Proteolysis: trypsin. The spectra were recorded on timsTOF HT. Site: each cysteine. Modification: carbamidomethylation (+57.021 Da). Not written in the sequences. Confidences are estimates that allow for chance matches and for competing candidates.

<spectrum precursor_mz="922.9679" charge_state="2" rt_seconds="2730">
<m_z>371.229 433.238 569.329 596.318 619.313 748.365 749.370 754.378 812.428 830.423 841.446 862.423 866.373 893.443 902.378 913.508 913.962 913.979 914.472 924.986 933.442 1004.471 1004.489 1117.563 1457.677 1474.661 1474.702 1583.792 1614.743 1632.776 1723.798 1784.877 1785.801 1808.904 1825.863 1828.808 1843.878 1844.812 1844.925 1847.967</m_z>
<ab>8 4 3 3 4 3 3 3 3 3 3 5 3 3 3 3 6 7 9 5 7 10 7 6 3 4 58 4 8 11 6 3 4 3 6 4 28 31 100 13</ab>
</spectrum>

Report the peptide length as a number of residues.
17 residues in total.

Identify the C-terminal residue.
K, that is, lysine.

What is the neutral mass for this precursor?
Subtract 1.00728 from the m/z and multiply the result by 2: 1843.921 Da.

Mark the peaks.
y4 433.238
y5 619.313
y6 748.365
y8 933.442
y9 1004.471
y10 1117.563
y13 1474.702
y15 1632.776
b4 371.229
b8 841.446
y13-NH3 1457.677
y15-H2O 1614.743
precursor-H2O(2+) 913.962
precursor 1844.925
precursor-H2O(2+) 13C 914.472

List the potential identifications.
1. LVGTPEMLAANEWTANK [99%]